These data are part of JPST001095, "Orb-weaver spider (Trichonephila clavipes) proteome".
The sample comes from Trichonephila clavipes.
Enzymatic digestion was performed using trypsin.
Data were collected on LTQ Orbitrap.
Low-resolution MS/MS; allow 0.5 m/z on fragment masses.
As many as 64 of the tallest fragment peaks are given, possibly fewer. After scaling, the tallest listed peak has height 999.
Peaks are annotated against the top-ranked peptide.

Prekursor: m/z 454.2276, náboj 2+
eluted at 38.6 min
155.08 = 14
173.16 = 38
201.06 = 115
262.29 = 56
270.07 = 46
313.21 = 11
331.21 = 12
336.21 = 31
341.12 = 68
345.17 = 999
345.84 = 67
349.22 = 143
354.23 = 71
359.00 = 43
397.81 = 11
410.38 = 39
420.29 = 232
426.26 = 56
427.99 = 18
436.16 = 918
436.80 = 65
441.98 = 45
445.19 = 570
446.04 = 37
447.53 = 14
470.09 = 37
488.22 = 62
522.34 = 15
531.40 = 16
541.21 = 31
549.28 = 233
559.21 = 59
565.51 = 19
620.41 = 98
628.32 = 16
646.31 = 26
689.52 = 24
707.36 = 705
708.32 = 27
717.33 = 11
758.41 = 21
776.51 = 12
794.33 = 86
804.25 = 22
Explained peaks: 262.29 = y2, 349.22 = y3, 420.29 = y4, 549.28 = y5, 620.41 = y6, 707.36 = y7, 354.23 = y7++, 794.33 = y8, 201.06 = b2, 488.22 = b5, 559.21 = b6, 646.31 = b7, 345.17 = y7-H2O++, 270.07 = b3-H2O, 341.12 = b4-H2O, 541.21 = b6-H2O, 173.16 = a2, 445.19 = parent-H2O++, 708.32 = y7 isotope
Peptide candidates:
  LSSAEASSR, 0.99
Mods: none
Mass error: -0.0 ppm
Backbone bonds with an ion: 7 of 8
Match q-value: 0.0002
Neutral mass: 906.441 Da